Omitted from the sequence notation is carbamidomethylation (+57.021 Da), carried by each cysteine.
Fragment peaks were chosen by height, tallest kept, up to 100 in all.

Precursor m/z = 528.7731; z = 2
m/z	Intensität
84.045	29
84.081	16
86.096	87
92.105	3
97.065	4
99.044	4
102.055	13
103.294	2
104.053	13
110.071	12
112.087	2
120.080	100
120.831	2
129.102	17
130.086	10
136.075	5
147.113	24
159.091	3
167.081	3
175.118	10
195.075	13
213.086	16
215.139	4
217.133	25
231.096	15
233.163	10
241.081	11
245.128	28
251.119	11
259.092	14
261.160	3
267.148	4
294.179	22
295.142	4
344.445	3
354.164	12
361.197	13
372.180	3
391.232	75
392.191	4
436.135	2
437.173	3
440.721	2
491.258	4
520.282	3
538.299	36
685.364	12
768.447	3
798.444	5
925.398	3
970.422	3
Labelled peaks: 120.080 (imm. F); 86.096 (imm. L/I); 391.232 (y3); 538.299 (y4); 84.045 (imm. E-18); 245.128 (int FP); 217.133 (int FP-28); 147.113 (y1); 294.179 (y2); 129.102 (y1-18); 84.081 (imm. K-17); 231.096 (a2); 259.092 (b2); 102.055 (a1); 685.364 (y5); 354.164 (b3-18); 241.081 (b2-18); 233.163 (int LF-28); 130.086 (y1-17); 798.444 (y6); 267.148 (int FF-28); 295.142 (int FF); 372.180 (b3); 261.160 (int LF)
Sequence: EELFFPFK
Chance of being right: 99%
Other contenders: -
Elemental formula: C54H73N9O13
Mass error: -1.1 ppm
Matched intensity: 79%
Protein: Small ribosomal subunit protein uS15m (MEDL_26192, A0A8S3S193)
Position in protein: 93-100
Taxon: Mytilus edulis
Observed mass: 1055.532 Da

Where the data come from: The sample analysed here came from Mytilus edulis. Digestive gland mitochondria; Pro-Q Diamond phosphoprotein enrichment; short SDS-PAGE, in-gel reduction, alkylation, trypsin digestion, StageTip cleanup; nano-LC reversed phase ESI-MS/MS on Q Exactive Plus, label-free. Experimental condition: material: digestive gland mitochondria; extract: phosphoprotein enrichment; treatment: hypoxia-reoxygenation (10 min anoxia, 15 min reoxygenation). Protein cleavage by trypsin.